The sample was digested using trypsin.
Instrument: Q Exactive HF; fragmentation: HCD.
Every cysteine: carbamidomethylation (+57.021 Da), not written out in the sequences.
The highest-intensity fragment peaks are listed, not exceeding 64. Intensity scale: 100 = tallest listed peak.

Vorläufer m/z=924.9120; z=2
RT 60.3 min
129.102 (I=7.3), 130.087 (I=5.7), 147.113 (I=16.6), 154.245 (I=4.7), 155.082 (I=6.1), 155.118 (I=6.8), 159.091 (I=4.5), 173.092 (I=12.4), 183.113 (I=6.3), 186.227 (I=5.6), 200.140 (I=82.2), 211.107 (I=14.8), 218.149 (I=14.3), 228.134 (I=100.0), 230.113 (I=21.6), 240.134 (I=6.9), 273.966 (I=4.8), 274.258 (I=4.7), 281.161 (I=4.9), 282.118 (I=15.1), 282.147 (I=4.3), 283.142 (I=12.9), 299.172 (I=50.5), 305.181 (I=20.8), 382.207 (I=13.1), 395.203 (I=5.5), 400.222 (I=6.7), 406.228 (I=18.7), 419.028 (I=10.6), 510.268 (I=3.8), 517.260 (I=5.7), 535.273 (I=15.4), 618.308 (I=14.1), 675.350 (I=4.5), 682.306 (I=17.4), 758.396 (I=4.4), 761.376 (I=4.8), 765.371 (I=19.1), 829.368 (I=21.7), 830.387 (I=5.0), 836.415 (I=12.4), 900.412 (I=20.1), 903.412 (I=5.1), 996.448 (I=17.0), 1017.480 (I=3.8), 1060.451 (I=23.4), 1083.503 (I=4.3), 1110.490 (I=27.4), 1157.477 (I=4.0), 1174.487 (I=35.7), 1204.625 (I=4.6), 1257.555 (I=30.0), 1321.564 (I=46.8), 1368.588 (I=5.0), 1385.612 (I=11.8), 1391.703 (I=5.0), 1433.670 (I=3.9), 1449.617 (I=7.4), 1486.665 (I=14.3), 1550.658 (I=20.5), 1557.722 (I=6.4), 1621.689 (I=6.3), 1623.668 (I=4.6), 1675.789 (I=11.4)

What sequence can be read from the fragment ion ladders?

The precursor m/z of 924.9120 at charge 2+ translates to a neutral mass of 1847.809 Da.

Series: y; read from: C-terminus; start: water plus a proton (19.018):
y1 147.113: +128.095 = K
y2 218.149: +71.036 = A
y3 305.181: +87.032 = S
y4 406.228: +101.047 = T
y5 535.273: +129.045 = E
y6 682.306: +147.033 = M(+15.99)
y7 829.368: +147.062 = F
y8 900.412: +71.044 = A
y9 1060.451: +160.039 = C(+57.02)
y10 1174.487: +114.036 = N
y11 1321.564: +147.077 = F
y12 1449.617: +128.053 = Q
y13 1550.658: +101.041 = T
y14 1621.689: +71.031 = A
Mass difference, last y ion to MH+: 227.13 = perhaps A + R, or L/I + N, or Q + V (order unknown)

Here is the b series, read from the N-terminus and starting from a proton (1.007):
b2 228.134: +227.127 = perhaps A + R, or L/I + N, or Q + V (order unknown)
b3 299.172: +71.038 = A
b4 400.222: +101.050 = T
b6 675.350: +275.128 = perhaps F + Q, or K + M(+15.99) (order unknown)

Result: [227.127 Da]ATQFNCAFM(+15.99)ETSAK, incomplete where a mass is shown.

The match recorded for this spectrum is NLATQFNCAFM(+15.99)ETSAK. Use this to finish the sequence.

227.127 Da is NL, whose residues add up to 227.127.
Calculated mass 1847.818 Da; observed 1847.809 Da.

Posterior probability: 90%
Annotated peaks: 147.113 is y1, 218.149 is y2, 305.181 is y3, 406.228 is y4, 535.273 is y5, 682.306 is y6, 829.368 is y7, 900.412 is y8, 1060.451 is y9, 1174.487 is y10, 1321.564 is y11, 1449.617 is y12, 1550.658 is y13, 1621.689 is y14, 228.134 is b2, 299.172 is b3, 400.222 is b4, 675.350 is b6, 129.102 is y1-H2O, 130.087 is y1-NH3, 517.260 is y5-H2O, 618.308 is y6-CH4SO, 836.415 is y8-CH4SO, 996.448 is y9-CH4SO, 1110.490 is y10-CH4SO, 1157.477 is y10-NH3, 1257.555 is y11-CH4SO, 1385.612 is y12-CH4SO, 1486.665 is y13-CH4SO, 211.107 is b2-NH3, 281.161 is b3-H2O, 282.147 is b3-NH3, 382.207 is b4-H2O, 510.268 is b5-H2O, 200.140 is a2, 155.082 is internal AT-H2O, 173.092 is internal AT, 230.113 is internal TQ